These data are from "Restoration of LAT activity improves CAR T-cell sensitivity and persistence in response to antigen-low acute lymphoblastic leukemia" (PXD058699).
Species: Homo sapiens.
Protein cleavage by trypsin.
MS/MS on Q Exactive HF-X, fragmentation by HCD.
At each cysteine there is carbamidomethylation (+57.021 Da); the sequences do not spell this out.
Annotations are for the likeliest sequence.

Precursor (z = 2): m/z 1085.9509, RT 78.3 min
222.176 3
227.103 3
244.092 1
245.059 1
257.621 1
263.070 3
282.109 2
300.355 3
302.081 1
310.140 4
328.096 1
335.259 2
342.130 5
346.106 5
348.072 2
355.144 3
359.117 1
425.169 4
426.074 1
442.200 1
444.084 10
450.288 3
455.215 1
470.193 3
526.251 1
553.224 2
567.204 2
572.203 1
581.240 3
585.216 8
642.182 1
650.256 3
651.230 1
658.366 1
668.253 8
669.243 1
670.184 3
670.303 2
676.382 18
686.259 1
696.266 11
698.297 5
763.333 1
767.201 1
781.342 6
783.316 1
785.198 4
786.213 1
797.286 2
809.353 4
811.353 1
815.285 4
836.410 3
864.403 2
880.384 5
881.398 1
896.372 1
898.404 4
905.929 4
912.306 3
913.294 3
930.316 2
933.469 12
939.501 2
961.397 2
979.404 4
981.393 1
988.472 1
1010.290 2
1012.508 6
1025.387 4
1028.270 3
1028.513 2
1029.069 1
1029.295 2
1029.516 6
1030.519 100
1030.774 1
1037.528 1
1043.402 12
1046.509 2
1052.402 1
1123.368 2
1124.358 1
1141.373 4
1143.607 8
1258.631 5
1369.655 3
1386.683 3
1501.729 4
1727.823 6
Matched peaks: 1030.519 y(9), 676.382 y(6), 1043.402 b(9)-H3PO4, 933.469 y(8), 696.266 int(PPCPED), 444.084 b(3), 1143.607 y(10), 585.216 int(PEDQD), 1012.508 y(9)-H2O, 1727.823 y(15), 342.130 int(PED), 1258.631 y(11), 698.297 int(PEDQDL), 346.106 b(3)-H3PO4, 785.198 b(6), 1141.373 b(9), 1501.729 y(13), 815.285 b(7)-H3PO4, 905.929 y(16)-H3PO4^2, 836.410 y(7), 222.176 y(2), 581.240 int(PPCPE), 1369.655 y(12)-NH3, 355.144 int(PPC), 227.103 int(PE), 470.193 int(PEDQ), 263.070 b(2), 1386.683 y(12), 450.288 y(4), 670.184 b(5), 930.316 b(8)-H3PO4, 335.259 y(3), 864.403 y(15)^2, 1123.368 b(9)-H2O, 1010.290 b(8)-H2O, 572.203 b(5)-H3PO4, 245.059 b(2)-H2O, 455.215 int(PEDI), 359.117 int(DQD), 767.201 b(6)-H2O, 1124.358 b(9)-NH3, 244.092 int(DQ), 426.074 b(3)-H2O, 658.366 y(6)-H2O, 642.182 a(5), 526.251 int(PEDIA)
Proposed peptide: M(+15.99)DT(+79.97)PEDQDLPPCPEDIAK(+4.03)
Conf.: 0.99
Monoisotopic mass: 2169.8785 Da | Mass error: +4.0 ppm | Intensity explained: 72% | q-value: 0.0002 | From protein: Cip1-interacting zinc finger protein (CIZ1, Q9ULV3) | Protein's organism: Homo sapiens | Measured neutral mass: 2169.887 Da | Order not fixed by the main ion series: M1-D2, P4-E5, P13-E14, A17-K18